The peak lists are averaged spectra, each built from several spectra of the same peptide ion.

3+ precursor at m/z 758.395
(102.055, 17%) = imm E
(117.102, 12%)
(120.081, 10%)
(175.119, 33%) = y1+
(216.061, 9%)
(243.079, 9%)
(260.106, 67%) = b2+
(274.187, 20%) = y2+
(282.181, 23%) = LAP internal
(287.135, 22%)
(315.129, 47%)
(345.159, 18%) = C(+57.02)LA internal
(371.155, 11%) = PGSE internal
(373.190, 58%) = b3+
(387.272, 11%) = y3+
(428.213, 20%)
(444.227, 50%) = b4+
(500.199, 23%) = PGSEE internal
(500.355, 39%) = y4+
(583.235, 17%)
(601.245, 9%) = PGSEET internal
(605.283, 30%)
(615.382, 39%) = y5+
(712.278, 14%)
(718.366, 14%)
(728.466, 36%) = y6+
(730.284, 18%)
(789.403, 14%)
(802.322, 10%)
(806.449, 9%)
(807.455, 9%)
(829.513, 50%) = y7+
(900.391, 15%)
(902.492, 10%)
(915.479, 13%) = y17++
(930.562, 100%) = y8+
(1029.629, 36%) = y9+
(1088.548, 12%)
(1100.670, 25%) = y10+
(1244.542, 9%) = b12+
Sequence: VC(+57.02)LAPGSEETEAVTTIDLLVR (99%)
Modifications: carbamidomethylation on C2; Share of listed intensity explained: 70%; Bonds covered: 13 of 20; Organism: Escherichia coli

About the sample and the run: Species of origin: Escherichia coli. Fragmentation: HCD.